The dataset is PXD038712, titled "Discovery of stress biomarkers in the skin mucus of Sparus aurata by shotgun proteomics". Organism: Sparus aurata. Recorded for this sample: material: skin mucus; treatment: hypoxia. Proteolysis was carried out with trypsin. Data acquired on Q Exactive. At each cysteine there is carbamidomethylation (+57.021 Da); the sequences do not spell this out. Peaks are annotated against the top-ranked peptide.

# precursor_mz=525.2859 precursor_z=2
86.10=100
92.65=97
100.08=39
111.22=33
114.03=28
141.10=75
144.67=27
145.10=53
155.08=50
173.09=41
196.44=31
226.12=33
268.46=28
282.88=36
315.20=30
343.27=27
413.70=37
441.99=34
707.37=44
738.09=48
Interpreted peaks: 86.10 -> imm. L/I, 145.10 -> a2+, 155.08 -> b2-H2O+, 707.37 -> y6+, 173.09 -> b2+, 226.12 -> b3-H2O+
What it could be: {"ATAVLNGEFK": 0.60}